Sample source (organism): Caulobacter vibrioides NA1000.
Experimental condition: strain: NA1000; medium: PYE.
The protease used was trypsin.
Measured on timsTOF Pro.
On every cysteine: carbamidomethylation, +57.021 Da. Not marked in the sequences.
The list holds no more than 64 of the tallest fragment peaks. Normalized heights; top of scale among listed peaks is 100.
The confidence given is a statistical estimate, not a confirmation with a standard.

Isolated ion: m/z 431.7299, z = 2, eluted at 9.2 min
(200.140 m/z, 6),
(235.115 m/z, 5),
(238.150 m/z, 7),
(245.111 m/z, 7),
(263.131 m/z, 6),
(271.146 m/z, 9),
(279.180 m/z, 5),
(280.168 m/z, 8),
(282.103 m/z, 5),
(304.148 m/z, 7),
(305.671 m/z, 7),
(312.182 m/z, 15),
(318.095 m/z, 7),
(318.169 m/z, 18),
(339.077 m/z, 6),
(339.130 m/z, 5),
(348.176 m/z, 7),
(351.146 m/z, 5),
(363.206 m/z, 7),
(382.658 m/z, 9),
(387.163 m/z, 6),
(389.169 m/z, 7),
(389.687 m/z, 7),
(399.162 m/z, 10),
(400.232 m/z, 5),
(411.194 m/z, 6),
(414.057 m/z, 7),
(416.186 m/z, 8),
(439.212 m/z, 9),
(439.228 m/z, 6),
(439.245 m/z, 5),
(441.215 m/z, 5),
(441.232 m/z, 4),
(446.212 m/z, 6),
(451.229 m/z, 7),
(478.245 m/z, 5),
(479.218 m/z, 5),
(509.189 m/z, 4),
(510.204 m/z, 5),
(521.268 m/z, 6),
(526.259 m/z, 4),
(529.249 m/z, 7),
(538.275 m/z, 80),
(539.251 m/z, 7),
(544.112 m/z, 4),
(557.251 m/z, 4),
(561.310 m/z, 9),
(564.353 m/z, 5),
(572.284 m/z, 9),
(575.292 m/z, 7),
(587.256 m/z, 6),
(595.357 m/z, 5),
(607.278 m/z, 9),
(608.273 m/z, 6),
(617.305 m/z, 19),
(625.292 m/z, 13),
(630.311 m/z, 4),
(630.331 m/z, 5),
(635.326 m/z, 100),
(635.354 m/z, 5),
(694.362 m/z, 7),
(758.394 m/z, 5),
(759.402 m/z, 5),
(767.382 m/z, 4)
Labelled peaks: 635.326 y5; 538.275 y4; 617.305 y5-18; 318.169 y5^2; 312.182 y2; 200.140 a2; 441.215 y3
Match: NLPPEHR 0.85
PTMs: none | Elemental formula: C37H59N13O11 | Precursor error: -0.5 ppm | Bonds covered: 4 of 6 | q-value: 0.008 | Measured neutral mass: 861.445 Da